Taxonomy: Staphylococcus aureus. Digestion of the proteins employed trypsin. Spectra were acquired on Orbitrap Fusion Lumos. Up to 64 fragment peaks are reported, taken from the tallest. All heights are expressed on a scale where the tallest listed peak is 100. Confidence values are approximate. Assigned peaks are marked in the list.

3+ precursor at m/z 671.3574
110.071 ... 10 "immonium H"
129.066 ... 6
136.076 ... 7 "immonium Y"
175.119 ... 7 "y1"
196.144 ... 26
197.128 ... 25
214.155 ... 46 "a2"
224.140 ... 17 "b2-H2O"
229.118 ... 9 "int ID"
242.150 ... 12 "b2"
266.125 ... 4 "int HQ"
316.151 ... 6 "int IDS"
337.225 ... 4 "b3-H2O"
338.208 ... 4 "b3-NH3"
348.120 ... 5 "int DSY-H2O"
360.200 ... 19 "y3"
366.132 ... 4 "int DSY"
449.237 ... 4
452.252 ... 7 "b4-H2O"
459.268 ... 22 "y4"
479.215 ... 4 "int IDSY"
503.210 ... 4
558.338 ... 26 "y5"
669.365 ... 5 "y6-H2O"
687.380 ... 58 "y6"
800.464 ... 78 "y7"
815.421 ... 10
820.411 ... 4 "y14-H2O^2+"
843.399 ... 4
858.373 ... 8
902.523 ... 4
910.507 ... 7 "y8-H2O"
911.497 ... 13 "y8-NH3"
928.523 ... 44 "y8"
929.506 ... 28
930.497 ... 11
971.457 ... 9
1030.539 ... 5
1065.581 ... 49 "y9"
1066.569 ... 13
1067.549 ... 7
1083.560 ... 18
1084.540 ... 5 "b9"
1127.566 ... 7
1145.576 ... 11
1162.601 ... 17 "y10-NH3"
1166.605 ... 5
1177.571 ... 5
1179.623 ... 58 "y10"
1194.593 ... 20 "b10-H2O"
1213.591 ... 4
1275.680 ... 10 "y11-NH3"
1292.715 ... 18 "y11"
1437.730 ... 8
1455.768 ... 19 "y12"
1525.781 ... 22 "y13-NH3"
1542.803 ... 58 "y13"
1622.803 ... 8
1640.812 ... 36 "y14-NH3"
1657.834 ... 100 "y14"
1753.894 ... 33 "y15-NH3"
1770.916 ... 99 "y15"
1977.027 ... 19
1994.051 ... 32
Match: QIIDSYLNHQIEVVANR
Match confidence: firm
Modifications: none
Formula: C88H142N26O28
Monoisotopic mass: 2011.0487 Da
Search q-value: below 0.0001
Observed mass: 2011.050 Da
Residues whose order the peaks leave open: Q1-I2, A15-N16